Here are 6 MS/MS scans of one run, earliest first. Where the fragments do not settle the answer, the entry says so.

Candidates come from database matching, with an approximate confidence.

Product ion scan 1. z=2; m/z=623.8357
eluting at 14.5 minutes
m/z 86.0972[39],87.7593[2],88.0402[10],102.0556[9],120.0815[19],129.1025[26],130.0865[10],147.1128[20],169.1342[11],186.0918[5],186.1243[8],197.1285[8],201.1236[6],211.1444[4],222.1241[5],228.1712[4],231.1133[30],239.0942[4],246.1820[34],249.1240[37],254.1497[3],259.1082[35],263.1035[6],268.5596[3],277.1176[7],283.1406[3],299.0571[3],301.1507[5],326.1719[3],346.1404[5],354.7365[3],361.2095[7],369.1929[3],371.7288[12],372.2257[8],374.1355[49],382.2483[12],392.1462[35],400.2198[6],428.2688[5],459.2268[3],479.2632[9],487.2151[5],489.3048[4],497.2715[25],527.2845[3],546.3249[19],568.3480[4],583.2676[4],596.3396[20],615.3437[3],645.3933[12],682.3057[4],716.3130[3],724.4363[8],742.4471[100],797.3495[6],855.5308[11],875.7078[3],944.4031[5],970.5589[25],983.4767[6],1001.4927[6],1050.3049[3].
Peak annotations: none
Interpretation: none found

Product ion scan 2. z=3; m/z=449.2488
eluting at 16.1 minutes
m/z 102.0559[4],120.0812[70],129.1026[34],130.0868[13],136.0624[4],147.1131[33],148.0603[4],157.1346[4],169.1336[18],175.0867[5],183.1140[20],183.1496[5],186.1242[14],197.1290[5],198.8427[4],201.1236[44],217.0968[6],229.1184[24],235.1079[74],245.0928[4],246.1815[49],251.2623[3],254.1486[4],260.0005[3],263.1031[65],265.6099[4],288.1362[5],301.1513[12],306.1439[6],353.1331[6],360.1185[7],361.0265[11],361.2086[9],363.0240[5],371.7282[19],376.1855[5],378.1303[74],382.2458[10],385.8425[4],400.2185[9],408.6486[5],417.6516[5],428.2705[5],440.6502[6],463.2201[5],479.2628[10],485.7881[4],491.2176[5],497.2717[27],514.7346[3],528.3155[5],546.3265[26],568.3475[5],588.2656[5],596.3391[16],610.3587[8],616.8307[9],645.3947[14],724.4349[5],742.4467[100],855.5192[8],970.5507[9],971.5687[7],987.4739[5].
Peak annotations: 147.11 -> y(1), 246.18 -> y(2), 361.21 -> y(3), 546.33 -> y(5), 645.39 -> y(6), 742.45 -> y(7), 371.73 -> y(7)++, 428.27 -> y(8)++, 970.55 -> y(9), 485.79 -> y(9)++, 263.10 -> b(2), 376.19 -> b(3), 491.22 -> b(4), 129.10 -> y(1)-H2O, 130.09 -> y(1)-NH3, 528.32 -> y(5)-H2O, 724.43 -> y(7)-H2O, 245.09 -> b(2)-H2O, 235.11 -> a(2), 463.22 -> a(4), 169.13 -> internal-PV-CO, 186.12 -> internal-GK, 197.13 -> internal-PV, 201.12 -> internal-DL-CO, 229.12 -> internal-DL, 254.15 -> internal-PVG, 301.15 -> internal-GKD, 382.25 -> internal-PVGK, 400.22 -> internal-VGKD, 497.27 -> internal-PVGKD, 596.34 -> internal-PVGKDV, 120.08 -> Imm-F
Interpretation: FDLDLPVGKDVK
Confidence in the match: 0.99
Precursor mass error: -3.2 ppm; Intensity explained: 74%; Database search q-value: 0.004

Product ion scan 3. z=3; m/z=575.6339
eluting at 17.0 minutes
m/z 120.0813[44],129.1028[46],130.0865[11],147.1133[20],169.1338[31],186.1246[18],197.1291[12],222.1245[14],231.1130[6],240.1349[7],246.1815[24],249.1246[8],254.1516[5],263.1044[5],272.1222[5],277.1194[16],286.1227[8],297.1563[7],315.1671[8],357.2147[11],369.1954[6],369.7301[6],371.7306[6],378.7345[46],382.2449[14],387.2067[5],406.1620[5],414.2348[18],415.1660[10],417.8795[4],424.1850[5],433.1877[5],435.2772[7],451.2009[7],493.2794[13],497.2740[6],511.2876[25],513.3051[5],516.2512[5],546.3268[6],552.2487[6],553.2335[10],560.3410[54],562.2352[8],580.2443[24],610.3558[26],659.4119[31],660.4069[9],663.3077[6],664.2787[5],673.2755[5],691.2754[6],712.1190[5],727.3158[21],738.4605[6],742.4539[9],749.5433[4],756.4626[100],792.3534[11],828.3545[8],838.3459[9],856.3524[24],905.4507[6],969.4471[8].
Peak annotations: 147.11 -> y(1), 246.18 -> y(2), 546.33 -> y(5), 742.45 -> y(7), 371.73 -> y(7)++, 129.10 -> y(1)-H2O, 130.09 -> y(1)-NH3, 120.08 -> Imm-F
Interpretation: KFDFDTDLPVGKDVK picked at isotope +1
Confidence in the match: 0.50
Competing matches: FDFDASLISISPWVK (confidence 0.15)
The fragments do not clearly separate these candidates.

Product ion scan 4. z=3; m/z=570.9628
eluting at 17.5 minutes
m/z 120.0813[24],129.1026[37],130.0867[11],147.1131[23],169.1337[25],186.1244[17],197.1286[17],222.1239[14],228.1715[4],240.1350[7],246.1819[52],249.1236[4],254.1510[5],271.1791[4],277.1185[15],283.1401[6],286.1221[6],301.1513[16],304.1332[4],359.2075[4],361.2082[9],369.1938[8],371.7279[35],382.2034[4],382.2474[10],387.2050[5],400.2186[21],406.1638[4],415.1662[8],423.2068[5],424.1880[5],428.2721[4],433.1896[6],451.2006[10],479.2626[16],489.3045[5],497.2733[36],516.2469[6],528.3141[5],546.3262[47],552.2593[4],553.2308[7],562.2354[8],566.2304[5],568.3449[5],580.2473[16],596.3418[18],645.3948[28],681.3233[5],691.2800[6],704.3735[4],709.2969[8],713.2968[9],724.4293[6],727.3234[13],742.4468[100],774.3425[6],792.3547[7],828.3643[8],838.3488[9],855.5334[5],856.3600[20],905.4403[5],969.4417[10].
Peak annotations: 147.11 -> y(1), 246.18 -> y(2), 361.21 -> y(3), 489.30 -> y(4), 546.33 -> y(5), 645.39 -> y(6), 742.45 -> y(7), 371.73 -> y(7)++, 855.53 -> y(8), 428.27 -> y(8)++, 129.10 -> y(1)-H2O, 130.09 -> y(1)-NH3, 228.17 -> y(2)-H2O, 528.31 -> y(5)-H2O, 169.13 -> internal-PV-CO, 186.12 -> internal-GK, 197.13 -> internal-PV, 254.15 -> internal-PVG, 301.15 -> internal-GKD, 382.25 -> internal-PVGK, 400.22 -> internal-VGKD, 497.27 -> internal-PVGKD, 596.34 -> internal-PVGKDV, 120.08 -> Imm-F
Interpretation: KFDFDSDLPVGKDVK picked at isotope +1
Confidence in the match: 0.90
Intensity explained: 65%

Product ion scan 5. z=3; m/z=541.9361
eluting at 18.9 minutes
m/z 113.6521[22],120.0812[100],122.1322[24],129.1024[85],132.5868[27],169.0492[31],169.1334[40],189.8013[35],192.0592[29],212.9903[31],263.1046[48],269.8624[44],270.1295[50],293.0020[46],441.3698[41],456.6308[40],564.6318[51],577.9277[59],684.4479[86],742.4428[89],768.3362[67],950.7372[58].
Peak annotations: 742.44 -> y(7), 263.10 -> b(2), 129.10 -> y(1)-H2O, 120.08 -> Imm-F
Interpretation: FDFDQDLPVGKDVK picked at isotope +1
Confidence in the match: 0.40
Competing matches: FDFDQ[Deamidated]DLPVGKDVK (confidence 0.20)
The 1 Da shift has two readings: isotope or deamidation.

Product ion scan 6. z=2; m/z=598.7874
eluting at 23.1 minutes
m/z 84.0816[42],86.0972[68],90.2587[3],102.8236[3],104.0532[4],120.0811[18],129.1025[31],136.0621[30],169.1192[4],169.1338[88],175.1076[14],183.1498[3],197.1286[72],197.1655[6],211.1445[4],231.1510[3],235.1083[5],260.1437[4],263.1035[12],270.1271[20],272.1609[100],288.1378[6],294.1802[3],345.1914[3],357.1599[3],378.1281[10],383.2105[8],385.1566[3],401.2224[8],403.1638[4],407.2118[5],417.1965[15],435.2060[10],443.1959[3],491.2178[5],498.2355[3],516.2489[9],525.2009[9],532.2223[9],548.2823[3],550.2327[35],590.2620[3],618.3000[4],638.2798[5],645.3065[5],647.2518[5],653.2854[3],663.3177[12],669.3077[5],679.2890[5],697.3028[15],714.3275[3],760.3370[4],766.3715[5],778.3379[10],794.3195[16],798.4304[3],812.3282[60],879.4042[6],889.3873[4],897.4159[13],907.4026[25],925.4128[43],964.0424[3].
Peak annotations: 175.11 -> y(2), 272.16 -> y(3), 288.14 -> b(2), 435.21 -> b(3), 550.23 -> b(4), 697.30 -> b(5), 812.33 -> b(6), 925.41 -> b(7), 270.13 -> b(2)-H2O, 417.20 -> b(3)-H2O, 532.22 -> b(4)-H2O, 679.29 -> b(5)-H2O, 794.32 -> b(6)-H2O, 907.40 -> b(7)-H2O, 260.14 -> a(2), 407.21 -> a(3), 669.31 -> a(5), 897.42 -> a(7), 169.13 -> internal-PV-CO, 183.15 -> internal-LP-CO, 197.13 -> internal-PV, 211.14 -> internal-LP, 235.11 -> internal-FD-CO, 263.10 -> internal-FD, 378.13 -> internal-DFD, 525.20 -> internal-FDFD, 84.08 -> Imm-K-NH3, 86.10 -> Imm-L/I, 104.05 -> Imm-M, 120.08 -> Imm-F
Interpretation: [Formyl]-MKFDFDLPVG
Confidence in the match: 0.90
Precursor mass error: +1.6 ppm; Intensity explained: 77%; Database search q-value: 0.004

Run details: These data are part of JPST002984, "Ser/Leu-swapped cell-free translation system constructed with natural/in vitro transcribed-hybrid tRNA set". Peptides translated from model mRNAs (M2/M3 with CU(U/C) or UC(U/C) codons) in an E. coli reconstituted cell-free translation system were analysed by LC-MS to assess amino acid misincorporation under a Ser/Leu-swapped genetic code. E. coli reconstituted cell-free translation (37 °C, 3 h) with 500 µM Asp; products analysed by LC-MS/MS on a Q Exactive with ESI and a 12 cm column at room temperature, acetic acid mobile phase. Experimental condition: organism: none (cell-free translation system, Escherichia coli components); material: cell-free translation products (peptides). Digestion of the proteins employed trypsin. Which instrument and fragmentation? Q Exactive and HCD.